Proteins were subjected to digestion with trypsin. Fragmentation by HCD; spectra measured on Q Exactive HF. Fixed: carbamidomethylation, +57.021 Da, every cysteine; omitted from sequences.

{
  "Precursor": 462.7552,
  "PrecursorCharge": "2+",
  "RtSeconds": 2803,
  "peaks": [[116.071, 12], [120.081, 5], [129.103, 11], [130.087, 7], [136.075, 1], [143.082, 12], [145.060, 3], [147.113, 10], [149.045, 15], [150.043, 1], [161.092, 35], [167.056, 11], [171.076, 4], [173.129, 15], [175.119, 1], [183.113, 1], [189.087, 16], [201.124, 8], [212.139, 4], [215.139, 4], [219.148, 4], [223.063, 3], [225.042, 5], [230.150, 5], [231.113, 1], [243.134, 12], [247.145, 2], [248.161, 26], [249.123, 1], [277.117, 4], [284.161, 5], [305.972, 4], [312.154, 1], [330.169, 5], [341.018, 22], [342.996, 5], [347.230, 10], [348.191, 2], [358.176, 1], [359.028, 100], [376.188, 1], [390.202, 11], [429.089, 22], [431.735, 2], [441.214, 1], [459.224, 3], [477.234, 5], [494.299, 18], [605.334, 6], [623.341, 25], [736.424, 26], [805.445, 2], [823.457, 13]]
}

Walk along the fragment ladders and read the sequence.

Precursor m/z 462.7552 at 2+ works out to 923.496 Da neutral mass.

Series: y; read from: C-terminus; start: water plus a proton (19.018):
y1 147.113: +128.095 = K
y2 248.161: +101.048 = T
y3 347.230: +99.069 = V
y4 494.299: +147.069 = F
y5 623.341: +129.042 = E
y6 736.424: +113.083 = L/I
y7 823.457: +87.033 = S
Remaining mass between the last y ion and MH+: 101.05 = T

The spectrum matches TSLEFVTK, whose calculated mass is 923.496 Da. The ladders do not distinguish L from I.

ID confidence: confident
Fragment ions: y1 +K 147.113 | y2 +T 248.161 | y3 +V 347.230 | y4 +F 494.299 | y5 +E 623.341 | y6 +L 736.424 | y7 +S 823.457 | b2 +TS 189.087 | y1-H2O 129.103 | y1-NH3 130.087 | y2-H2O 230.150 | y5-H2O 605.334 | y7-H2O 805.445 | b2-H2O 171.076 | b3-H2O 284.161 | a2 161.092 | int. SL-CO 173.129 | int. SL-H2O 183.113 | int. SL 201.124 | int. LE-CO 215.139 | int. FV-CO 219.148 | int. LE 243.134 | int. FV 247.145 | int. EF-CO 249.123 | int. EF 277.117 | int. SLE-H2O 312.154 | int. SLE 330.169 | int. FVT 348.191 | int. EFV-H2O 358.176 | int. EFV 376.188 | int. LEF 390.202 | int. SLEF 477.234 | imm. F 120.081